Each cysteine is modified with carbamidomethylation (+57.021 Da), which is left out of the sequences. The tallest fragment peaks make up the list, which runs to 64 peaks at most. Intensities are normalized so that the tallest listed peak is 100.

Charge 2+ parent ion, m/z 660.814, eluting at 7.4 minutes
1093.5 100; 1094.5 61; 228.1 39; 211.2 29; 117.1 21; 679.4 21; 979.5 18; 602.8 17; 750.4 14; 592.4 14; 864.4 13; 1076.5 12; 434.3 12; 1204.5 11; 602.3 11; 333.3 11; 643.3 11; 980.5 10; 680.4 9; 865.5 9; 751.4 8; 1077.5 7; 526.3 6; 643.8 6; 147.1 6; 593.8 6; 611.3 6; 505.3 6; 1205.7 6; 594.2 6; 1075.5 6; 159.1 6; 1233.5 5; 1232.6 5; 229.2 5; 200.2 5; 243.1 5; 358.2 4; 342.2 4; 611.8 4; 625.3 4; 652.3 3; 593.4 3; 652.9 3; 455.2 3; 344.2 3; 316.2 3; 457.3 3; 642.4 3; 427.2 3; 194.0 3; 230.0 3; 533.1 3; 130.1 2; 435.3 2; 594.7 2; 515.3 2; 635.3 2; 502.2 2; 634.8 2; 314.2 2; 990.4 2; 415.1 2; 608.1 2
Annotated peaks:
147.1,y1 +K
333.3,y2 +W
434.3,y3 +T
505.3,y4 +A
592.4,y5 +S
679.4,y6 +S
750.4,y7 +A
864.4,y8 +N
979.5,y9 +D
1093.5,y10 +N
611.3,y11++ +Q
228.1,b2 +VQ
342.2,b3 +N
457.3,b4 +D
642.4,b6 +NA
130.1,y1-NH3
316.2,y2-NH3
1075.5,y10-H2O
1076.5,y10-NH3
1204.5,y11-NH3
602.3,y11-H2O++
211.2,b2-NH3
625.3,b6-NH3
200.2,a2
314.2,a3
159.1,imm(W)
435.3,y3 M+1
593.4,y5 M+1
680.4,y6 M+1
751.4,y7 M+1
865.5,y8 M+1
980.5,y9 M+1
1077.5,y10-NH3 M+1
1094.5,y10 M+1
1205.7,y11-NH3 M+1
Best candidate: VQNDNASSATWK
Est. probability: 99%
Modified residues: none; Chemical formula: C55H85N17O21; Monoisotopic mass: 1319.6106 Da; Explained intensity: 77%; Species: Nitrosopumilus maritimus; Order taken from the database: none

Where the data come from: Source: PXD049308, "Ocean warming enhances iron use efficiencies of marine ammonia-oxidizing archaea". Biological source: Nitrosopumilus maritimus SCM1. Proteolysis: trypsin. Instrument: Orbitrap Fusion. Fragment tolerance: 0.5 m/z.